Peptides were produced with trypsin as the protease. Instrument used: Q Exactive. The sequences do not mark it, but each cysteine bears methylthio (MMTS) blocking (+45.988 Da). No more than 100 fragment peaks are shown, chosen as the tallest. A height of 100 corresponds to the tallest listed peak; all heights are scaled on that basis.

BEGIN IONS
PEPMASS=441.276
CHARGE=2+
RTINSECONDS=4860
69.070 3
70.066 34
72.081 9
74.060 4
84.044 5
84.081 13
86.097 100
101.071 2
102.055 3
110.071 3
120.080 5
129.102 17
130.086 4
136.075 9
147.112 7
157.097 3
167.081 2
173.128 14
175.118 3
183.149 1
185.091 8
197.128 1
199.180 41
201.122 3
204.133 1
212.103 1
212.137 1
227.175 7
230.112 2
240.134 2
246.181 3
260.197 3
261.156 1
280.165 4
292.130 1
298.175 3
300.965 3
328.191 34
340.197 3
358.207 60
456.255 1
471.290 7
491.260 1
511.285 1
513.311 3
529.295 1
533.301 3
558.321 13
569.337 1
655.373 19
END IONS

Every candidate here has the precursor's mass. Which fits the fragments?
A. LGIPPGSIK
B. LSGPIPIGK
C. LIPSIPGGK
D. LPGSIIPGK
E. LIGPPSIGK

The answer is LIPSIPGGK, option C. Counting the matched b and y ions gives 2 for A, 3 for B, 9 for C, 2 for D and 5 for E.

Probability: 0.99
Peak labels: imm P 70.07 | imm K-NH3 84.08 | imm L/I 86.10 | y1-H2O 129.10 | y1-NH3 130.09 | y1 147.11 | int(PS-CO) 157.10 | int(PS-H2O) 167.08 | int(SI-CO) 173.13 | int(PS) 185.09 | a2 199.18 | int(SI) 201.12 | y2 204.13 | int(PGG) 212.10 | b2 227.18 | y3 261.16 | int(IPS-H2O) 280.17 | int(IPS) 298.18 | y7++ 328.19 | y4-H2O 340.20 | y4 358.21 | y5 471.29 | y6 558.32 | y7 655.37